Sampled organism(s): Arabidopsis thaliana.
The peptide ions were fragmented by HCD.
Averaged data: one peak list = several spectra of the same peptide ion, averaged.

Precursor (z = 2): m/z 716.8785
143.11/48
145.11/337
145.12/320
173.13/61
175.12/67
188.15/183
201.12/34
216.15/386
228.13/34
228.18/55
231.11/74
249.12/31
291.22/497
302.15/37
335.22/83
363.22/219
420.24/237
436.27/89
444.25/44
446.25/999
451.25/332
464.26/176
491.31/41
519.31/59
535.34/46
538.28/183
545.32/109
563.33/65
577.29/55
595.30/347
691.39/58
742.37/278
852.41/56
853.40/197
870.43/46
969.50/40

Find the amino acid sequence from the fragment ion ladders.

Neutral precursor mass: 1431.742 Da, from m/z 716.8785 at charge 2+.

The y ions, taken from the C-terminus, build up from water plus a proton (19.018):
y1 291.22: +272.20 = K(+144.10)
y(n) 451.25: +160.03 = a gap that may be C + G (this step gives no order)
y(n) 538.28: +87.03 = S
y(n) 595.30: +57.02 = G
y(n) 742.37: +147.07 = F
y(n) 870.43: +128.06 = Q
y(n) 969.50: +99.07 = V
Delta (MH+ - last y): 463.25 = a gap that may be R + Y, after taking off the terminal +144.10 (this step gives no order)

b series, N-terminal residue first, counted from a proton (1.007):
b1 216.15: +215.14 = A with the terminal +144.10
b2 363.22: +147.07 = F
b3 464.26: +101.04 = T
b4 563.33: +99.07 = V
b5 691.39: +128.06 = Q

The steps fix [iTRAQ4plex]-AFTVQFGS[gap 160.03]K[iTRAQ4plex], where a mass stands for residues that they leave open.

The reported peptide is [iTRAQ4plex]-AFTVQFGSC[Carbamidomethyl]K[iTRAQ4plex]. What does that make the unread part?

C[Carbamidomethyl] accounts for the 160.03 gap (calc. 160.031).
Whole peptide: calculated 1431.742 Da, measured 1431.742.

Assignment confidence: 99%
Ion assignments: 291.22: y1 +K[iTRAQ4plex] | 451.25: y2 +C[Carbamidomethyl] | 538.28: y3 +S | 595.30: y4 +G | 742.37: y5 +F | 870.43: y6 +Q | 969.50: y7 +V | 216.15: b1 +[iTRAQ4plex]-A | 363.22: b2 +F | 464.26: b3 +T | 563.33: b4 +V | 691.39: b5 +Q | 577.29: y4-H2O | 852.41: y6-H2O | 853.40: y6-NH3 | 446.25: b3-H2O | 545.32: b4-H2O | 188.15: a1 | 335.22: a2 | 436.27: a3 | 535.34: a4 | 173.13: int TV-CO | 201.12: int TV | 228.13: int VQ | 231.11: int FT-H2O | 249.12: int FT | 145.11: tag ion